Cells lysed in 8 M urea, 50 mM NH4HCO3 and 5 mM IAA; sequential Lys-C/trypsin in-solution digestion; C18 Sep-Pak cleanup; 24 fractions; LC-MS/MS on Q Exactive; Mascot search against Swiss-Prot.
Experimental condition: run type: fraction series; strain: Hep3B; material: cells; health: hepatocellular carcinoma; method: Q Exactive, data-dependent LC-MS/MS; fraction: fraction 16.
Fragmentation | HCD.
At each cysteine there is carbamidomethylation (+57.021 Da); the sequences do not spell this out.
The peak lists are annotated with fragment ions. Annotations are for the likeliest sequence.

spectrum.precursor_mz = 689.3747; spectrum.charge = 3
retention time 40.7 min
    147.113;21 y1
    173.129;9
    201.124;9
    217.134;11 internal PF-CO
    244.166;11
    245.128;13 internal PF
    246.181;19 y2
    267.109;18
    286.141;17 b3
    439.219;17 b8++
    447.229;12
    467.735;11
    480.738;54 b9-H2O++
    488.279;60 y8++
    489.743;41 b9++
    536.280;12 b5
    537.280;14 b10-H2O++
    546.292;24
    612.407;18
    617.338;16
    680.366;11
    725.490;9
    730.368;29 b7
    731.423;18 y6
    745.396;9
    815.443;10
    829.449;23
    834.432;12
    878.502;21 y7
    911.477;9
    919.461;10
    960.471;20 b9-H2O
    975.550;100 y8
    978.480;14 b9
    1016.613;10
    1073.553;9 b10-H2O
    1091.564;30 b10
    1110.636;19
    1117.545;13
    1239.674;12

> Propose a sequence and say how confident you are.
#1 N(+0.98)GLLHGHFTLPFLKDEVK | very high, 99%

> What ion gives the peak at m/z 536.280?
That's b5 at m/z 536.280, in other words the first 5 residues (NGLLH), charge 1+.

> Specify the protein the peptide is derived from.
Elongator complex protein 1 (ELP1, O95163), residues 271 to 288.